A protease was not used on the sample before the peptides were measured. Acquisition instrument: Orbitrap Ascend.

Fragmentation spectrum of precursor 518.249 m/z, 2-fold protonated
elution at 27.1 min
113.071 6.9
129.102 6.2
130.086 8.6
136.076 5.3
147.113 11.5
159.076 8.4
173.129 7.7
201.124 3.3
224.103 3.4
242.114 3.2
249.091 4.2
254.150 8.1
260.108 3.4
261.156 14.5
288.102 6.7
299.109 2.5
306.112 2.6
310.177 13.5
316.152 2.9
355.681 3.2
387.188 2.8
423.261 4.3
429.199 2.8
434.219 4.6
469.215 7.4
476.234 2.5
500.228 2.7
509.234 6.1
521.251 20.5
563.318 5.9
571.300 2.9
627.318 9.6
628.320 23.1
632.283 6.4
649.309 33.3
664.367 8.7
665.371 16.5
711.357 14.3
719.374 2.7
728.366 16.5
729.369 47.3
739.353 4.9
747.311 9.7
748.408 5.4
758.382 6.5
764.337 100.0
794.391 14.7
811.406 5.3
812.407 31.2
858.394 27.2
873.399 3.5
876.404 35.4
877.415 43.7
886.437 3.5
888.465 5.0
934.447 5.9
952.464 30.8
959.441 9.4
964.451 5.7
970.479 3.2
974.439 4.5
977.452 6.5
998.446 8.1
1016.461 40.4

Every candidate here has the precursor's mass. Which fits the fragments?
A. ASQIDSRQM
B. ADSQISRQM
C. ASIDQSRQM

C, that is, ASIDQSRQM. Per candidate, the matched b and y ions number 7 for A, 5 for B and 10 for C.

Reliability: 99%
Ion assignments: 434.22 -> y3+; 521.25 -> y4+; 649.31 -> y5+; 764.34 -> y6+; 877.42 -> y7+; 964.45 -> y8+; 159.08 -> b2+; 387.19 -> b4+; 758.38 -> b7+; 886.44 -> b8+; 260.11 -> y2-H2O+; 632.28 -> y5-NH3+; 316.15 -> y5-H2O++; 747.31 -> y6-NH3+; 254.15 -> b3-H2O+